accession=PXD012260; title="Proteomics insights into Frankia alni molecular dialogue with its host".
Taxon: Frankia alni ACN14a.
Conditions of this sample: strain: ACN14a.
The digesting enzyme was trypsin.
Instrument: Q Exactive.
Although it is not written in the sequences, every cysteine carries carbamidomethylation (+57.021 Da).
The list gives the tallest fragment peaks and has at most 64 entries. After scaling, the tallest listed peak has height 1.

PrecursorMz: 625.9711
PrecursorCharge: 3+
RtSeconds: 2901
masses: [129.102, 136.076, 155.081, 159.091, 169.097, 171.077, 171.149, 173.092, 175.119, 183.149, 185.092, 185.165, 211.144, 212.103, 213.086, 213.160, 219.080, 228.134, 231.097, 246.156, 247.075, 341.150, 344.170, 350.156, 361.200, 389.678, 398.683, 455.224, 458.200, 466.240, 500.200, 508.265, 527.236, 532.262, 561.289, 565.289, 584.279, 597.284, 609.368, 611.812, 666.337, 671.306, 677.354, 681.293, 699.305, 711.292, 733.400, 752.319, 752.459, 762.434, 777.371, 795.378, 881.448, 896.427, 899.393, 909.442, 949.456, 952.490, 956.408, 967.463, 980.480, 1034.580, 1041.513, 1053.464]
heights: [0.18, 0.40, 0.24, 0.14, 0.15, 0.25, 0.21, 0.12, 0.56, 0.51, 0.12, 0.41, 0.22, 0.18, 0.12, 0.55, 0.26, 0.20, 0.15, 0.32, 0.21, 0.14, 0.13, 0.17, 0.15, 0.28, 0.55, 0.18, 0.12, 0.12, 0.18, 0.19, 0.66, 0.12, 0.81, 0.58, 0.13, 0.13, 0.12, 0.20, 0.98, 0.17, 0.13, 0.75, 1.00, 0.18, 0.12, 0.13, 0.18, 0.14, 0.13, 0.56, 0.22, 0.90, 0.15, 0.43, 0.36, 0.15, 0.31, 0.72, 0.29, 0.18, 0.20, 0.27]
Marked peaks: 699.305 -> b7+, 666.337 -> y5+, 896.427 -> y7+, 681.293 -> b7-H2O+, 967.463 -> y8+, 565.289 -> y4+, 175.119 -> y1+, 795.378 -> y6+, 398.683 -> b8++, 183.149 -> internal-PL-CO, 909.442 -> b9+, 949.456 -> y8-H2O+, 980.480 -> b10+, 389.678 -> b8-H2O++, 155.081 -> internal-PG, 211.144 -> internal-PL, 881.448 -> a9+, 508.265 -> y3+, 455.224 -> b9++, 350.156 -> b7++, 952.490 -> a10+, 361.200 -> y2+, 231.097 -> internal-TE, 159.091 -> immonium W, 341.150 -> b7-H2O++, 344.170 -> y2-NH3+, 777.371 -> y6-H2O+, 185.092 -> internal-SP, 213.086 -> internal-TE-H2O, 173.092 -> internal-AT, 458.200 -> b4+, 532.262 -> b11-H2O++
Sequences that fit: {"DGREPGSPLATETGFWR": 0.99}
Error: +0.2 ppm; Intensity explained: 59%; Bond coverage: 11 of 16; Source protein: Peroxynitrite isomerase (FRAAL0948, Q0RS51); Position in protein: 40-56; Organism: Frankia alni; Stretches of unproven order: D1-E4, P5-S7